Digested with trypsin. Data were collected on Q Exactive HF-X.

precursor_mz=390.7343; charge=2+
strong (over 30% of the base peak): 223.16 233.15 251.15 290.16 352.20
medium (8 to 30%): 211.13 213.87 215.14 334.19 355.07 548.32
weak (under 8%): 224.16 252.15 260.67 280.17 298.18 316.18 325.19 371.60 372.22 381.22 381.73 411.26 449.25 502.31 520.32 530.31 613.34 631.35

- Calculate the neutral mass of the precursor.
  779.454 Da; that is (m/z − 1.00728) times 2.

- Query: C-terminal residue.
  Residue: leucine or isoleucine (L/I).

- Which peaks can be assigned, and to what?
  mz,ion
233.15,y2 +TL
530.31,y5 +TPV
251.15,b2 +HL
352.20,b3 +T
449.25,b4 +P
548.32,b5 +V
325.19,b6^2+ +T
215.14,y2-H2O
411.26,y4-H2O
334.19,b3-H2O
631.35,b6-H2O
316.18,b6-H2O^2+
381.73,p-H2O^2+

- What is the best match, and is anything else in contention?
  HLTPVTL - 95%

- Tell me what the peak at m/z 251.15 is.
  m/z 251.15 is labelled b2, which refers to the first 2 residues (HL), charge 1+.

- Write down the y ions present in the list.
  y2 and y5.

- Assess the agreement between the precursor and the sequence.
  The error is -0.1 ppm relative to the theoretical m/z of 390.7343.

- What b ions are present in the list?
  b2, b3, b4, b5 and b6.